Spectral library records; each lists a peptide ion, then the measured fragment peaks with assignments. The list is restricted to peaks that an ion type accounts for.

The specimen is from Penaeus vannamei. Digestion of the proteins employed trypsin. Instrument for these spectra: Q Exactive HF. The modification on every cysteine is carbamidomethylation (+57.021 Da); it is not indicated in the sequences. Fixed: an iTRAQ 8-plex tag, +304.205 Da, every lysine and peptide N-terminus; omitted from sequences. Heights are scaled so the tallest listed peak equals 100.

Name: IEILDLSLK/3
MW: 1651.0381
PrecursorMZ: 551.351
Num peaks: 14
102.06 7 Imm-E
173.13 9 internal LS-CO
201.12 11 internal LS
229.12 12 internal LD
305.21 20 whole tag
418.29 25 b1
451.32 100 y1
547.34 49 b2
564.40 37 y2
651.43 22 y3
660.42 37 b3
773.51 9 b4
888.53 36 b5
1070.64 8 b7-H2O
Probability: 99%

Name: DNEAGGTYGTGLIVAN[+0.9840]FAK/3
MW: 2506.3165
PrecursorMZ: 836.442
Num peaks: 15
136.08 97 Imm-Y
305.21 43 whole tag
420.23 19 b1
451.31 100 y1
522.35 42 y2
663.32 20 b3
669.42 37 y3
734.36 22 b4
784.44 66 y4
855.48 52 y5
931.44 23 b7-H2O
949.45 37 b7
954.55 34 y6
1327.60 37 b11
1440.69 24 b12
Probability: 99%